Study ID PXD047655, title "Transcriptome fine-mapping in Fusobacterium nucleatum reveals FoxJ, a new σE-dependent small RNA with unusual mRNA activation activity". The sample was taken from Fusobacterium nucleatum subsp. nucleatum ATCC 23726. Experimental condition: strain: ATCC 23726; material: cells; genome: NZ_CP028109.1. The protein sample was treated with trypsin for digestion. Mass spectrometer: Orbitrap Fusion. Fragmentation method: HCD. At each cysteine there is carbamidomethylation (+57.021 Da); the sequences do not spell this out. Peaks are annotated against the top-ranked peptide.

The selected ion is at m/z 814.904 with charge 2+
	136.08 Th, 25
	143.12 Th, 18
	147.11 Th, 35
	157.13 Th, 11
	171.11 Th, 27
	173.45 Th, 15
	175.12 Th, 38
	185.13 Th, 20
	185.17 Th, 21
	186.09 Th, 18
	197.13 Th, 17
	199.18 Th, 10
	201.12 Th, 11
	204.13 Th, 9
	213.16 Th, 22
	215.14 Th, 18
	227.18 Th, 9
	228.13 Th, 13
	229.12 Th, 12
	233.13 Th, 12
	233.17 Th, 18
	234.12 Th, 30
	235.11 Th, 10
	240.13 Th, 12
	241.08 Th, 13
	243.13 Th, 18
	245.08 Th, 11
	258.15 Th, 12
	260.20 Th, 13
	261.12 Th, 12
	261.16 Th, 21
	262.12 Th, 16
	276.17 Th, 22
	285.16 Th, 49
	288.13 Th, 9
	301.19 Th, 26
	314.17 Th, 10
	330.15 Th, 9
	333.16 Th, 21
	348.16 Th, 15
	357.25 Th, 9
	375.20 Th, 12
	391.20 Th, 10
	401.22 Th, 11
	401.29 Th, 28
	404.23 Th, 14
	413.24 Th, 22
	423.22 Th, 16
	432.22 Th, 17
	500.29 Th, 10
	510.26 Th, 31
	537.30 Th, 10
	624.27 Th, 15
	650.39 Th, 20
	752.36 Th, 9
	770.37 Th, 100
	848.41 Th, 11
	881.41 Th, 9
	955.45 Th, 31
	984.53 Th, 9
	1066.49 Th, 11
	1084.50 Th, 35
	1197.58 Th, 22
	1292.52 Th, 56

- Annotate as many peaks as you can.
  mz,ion
136.08,immonium Y
143.12,a2+
147.11,y1+
171.11,b2+
258.15,y2-H2O+
285.16,b3+
330.15,PYS-H2O internal
333.16,ANF internal
348.16,PYS internal
375.20,NFL internal
404.23,a4+
423.22,y3+
432.22,b4+
510.26,y4+
624.27,PYSFE internal
752.36,y6-H2O+
770.37,y6+
881.41,y7-NH3+
955.45,y8+
1066.49,y9-H2O+
1084.50,y9+
1197.58,y10+

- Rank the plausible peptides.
  VANFLEGQPYSFEK, probability 0.99

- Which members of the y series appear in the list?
  y1, y3, y4, y6, y8, y9 and y10.

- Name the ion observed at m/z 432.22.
  At m/z 432.22 the ion is b4+, which denotes the first 4 residues (VANF), charge 1+.

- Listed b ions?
  b2, b3 and b4.

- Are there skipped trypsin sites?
  None were missed.